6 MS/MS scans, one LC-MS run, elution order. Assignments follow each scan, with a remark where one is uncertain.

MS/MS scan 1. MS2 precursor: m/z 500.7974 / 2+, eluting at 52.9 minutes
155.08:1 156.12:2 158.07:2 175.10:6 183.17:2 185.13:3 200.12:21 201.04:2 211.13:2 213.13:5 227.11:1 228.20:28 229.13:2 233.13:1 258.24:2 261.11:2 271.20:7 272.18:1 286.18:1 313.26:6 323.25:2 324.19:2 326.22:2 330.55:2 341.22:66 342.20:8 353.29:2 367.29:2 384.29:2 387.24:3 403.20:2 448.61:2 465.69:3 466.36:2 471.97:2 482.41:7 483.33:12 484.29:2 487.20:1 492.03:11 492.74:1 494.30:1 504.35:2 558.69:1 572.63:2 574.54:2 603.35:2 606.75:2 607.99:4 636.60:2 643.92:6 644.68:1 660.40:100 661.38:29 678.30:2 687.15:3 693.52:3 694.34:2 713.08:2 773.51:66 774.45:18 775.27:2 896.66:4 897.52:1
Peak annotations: no assignments
Peptide: unidentified

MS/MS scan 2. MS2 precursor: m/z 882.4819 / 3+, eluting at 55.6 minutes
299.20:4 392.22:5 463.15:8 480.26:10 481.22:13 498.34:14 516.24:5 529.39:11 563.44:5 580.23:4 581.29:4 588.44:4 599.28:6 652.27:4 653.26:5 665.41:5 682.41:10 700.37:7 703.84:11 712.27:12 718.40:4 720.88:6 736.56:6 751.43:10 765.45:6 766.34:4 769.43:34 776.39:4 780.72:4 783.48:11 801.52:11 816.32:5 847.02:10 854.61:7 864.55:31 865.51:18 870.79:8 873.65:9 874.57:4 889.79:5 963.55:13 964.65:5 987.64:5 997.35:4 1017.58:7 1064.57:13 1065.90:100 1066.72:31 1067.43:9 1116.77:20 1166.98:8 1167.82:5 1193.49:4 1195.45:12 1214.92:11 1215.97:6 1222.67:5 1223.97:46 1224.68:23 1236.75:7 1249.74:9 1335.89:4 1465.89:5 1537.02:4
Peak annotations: no assignments
Peptide: none found

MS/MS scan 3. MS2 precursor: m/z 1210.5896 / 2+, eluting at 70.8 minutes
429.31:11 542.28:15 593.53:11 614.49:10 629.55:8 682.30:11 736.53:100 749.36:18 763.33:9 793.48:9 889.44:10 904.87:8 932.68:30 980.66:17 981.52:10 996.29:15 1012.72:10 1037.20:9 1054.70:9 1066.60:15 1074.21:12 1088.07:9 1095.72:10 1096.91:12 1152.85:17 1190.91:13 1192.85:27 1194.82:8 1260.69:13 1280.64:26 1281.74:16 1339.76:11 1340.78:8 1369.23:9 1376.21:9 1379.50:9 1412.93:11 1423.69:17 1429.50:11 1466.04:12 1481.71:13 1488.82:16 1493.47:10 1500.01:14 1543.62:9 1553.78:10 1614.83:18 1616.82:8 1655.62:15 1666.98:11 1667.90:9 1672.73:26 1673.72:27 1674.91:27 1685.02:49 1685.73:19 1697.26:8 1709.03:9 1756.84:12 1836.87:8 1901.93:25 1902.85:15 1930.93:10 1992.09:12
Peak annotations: y4 at 429.31 | y5 at 542.28 | y7 at 736.53 | y9 at 932.68 | y10 at 1095.72 | y11 at 1152.85 | y13 at 1280.64 | y13 isotope at 1281.74 | b14 at 1488.82 | b16-H2O at 1666.98 | b16-H2O isotope at 1667.90 | b16 at 1685.02 | b19 at 1992.09
Peptide: QSVSEEFDAFAGGYPVPPLPGQK
Estimated probability: 0.90
Modified residues: none
Source protein: NADH-quinone oxidoreductase subunit H (nuoH, U1FBE8)
Location: 396-418

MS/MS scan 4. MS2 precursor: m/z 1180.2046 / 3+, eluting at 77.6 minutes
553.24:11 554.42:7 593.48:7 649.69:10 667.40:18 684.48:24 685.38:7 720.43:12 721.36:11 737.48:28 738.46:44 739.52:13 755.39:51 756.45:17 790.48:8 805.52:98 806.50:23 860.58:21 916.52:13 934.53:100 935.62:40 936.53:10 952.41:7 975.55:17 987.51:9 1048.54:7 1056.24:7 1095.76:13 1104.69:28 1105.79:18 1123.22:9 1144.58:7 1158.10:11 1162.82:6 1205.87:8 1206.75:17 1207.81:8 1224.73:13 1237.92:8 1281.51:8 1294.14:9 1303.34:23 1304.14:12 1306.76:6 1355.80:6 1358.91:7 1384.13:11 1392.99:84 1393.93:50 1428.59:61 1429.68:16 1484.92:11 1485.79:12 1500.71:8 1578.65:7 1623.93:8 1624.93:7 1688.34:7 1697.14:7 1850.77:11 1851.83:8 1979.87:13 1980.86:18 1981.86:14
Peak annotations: no assignments
Peptide: no confident match

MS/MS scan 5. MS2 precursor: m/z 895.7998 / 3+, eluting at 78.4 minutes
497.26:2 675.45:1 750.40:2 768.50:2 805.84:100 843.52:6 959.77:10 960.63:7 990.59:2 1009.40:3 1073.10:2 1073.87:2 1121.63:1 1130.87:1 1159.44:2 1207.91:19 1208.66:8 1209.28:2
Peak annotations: y4-H2O at 497.26 | y23+++ at 805.84 | y24+++ at 843.52 | y18++ at 959.77 | y19++ at 1009.40 | y22++ at 1159.44 | y23++ at 1207.91
Peptide: GTIPGDQVPDLLGSAVAGLMFMRPDK
Estimated probability: 0.60

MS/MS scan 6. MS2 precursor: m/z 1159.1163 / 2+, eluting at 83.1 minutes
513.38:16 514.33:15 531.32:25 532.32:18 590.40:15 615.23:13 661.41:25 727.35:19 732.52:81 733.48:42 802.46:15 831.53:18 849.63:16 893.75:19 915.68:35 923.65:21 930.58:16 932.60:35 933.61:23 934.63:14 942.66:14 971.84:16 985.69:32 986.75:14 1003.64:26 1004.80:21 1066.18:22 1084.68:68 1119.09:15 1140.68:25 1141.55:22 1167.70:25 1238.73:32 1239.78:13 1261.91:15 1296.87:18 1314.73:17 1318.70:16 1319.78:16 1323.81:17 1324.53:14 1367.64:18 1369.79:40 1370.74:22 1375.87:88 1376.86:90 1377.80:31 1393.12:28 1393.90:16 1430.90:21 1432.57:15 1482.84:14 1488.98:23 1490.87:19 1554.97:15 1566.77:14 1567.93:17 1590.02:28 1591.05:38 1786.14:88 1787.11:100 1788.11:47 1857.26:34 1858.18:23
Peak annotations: b5-H2O at 513.38 | b5 at 531.32 | y6 at 590.40 | y7 at 661.41 | b7 at 727.35 | y8 at 732.52 | y8 isotope at 733.48 | y9 at 831.53 | y18++ at 893.75 | b9-H2O at 923.65 | y10 at 932.60 | y10 isotope at 933.61 | y20++ at 985.69 | y11 at 1003.64 | y13 at 1318.70 | y13 isotope at 1319.78 | y14 at 1375.87 | y14 isotope at 1376.86 | y15 at 1488.98 | b15-H2O at 1566.77 | y16 at 1590.02 | y18 at 1786.14 | y18 isotope at 1787.11 | y19 at 1857.26 | y19 isotope at 1858.18
Peptide: SVC[Carbamidomethyl]IAPVTIGEWATVAAGSVVTK via the M+1 peak
Estimated probability: 0.90
Modified residues: carbamidomethylation on C3

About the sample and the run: Taxon: Cutibacterium granulosum DSM 20700. Peptides were produced with trypsin as the protease. MS2 spectra: CID, acquired on Orbitrap Fusion Lumos. Fragments were measured at unit resolution, so match them within 0.5 m/z.